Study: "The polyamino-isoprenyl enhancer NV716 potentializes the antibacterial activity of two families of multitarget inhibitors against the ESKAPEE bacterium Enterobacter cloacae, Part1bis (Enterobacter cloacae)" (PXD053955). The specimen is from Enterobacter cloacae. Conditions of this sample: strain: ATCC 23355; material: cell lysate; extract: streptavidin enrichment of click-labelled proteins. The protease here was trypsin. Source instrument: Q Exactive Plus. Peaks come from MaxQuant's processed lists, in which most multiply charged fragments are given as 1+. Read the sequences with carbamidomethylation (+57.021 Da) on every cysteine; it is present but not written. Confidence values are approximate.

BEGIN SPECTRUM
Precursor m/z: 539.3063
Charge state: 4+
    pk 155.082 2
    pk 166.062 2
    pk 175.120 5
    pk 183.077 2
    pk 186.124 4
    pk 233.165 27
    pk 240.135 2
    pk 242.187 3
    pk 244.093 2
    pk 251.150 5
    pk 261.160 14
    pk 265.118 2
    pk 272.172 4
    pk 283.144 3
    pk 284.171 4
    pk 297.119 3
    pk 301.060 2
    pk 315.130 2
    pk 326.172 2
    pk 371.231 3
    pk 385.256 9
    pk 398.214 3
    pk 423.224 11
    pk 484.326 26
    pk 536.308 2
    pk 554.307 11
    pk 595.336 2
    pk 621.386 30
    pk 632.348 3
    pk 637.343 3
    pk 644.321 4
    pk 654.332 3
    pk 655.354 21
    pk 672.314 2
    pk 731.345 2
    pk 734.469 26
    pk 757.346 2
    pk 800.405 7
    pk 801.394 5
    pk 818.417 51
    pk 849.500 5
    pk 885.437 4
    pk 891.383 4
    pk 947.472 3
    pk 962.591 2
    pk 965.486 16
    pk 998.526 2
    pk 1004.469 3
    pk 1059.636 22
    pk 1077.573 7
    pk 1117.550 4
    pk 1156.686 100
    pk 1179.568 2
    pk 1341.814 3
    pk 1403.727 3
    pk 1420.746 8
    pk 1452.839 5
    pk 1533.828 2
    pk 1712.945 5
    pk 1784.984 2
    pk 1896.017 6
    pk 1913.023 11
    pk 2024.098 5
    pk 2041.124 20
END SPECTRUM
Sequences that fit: {"IKEANEQGKPPLDIHVLPR": "secure, 99%"}
Mass error: +0.2 ppm
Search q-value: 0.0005
Stretches of unproven order: N5-Q7, G8-K9
Ion assignments: y1 (175.120) | internal GK (186.124) | b2 (242.187) | internal NE (244.093) | internal IH (251.150) | y2 (272.172) | internal EAN-18 (297.119) | internal EAN (315.130) | internal PLD (326.172) | b3 (371.231) | y3 (385.256) | b11^3 (398.214) | internal PPLD (423.224) | y4 (484.326) | internal PPLDI (536.308) | y16^3 (595.336) | y5 (621.386) | y6 (734.469) | y7 (849.500) | y8 (962.591) | b9 (998.526) | y9 (1059.636) | b10-18 (1077.573) | y10 (1156.686) | y12 (1341.814) | b13-17 (1403.727) | b13 (1420.746) | y13-17 (1452.839) | b14 (1533.828) | y15 (1712.945) | y17-17 (1896.017) | y17 (1913.023) | y18-17 (2024.098) | y18 (2041.124)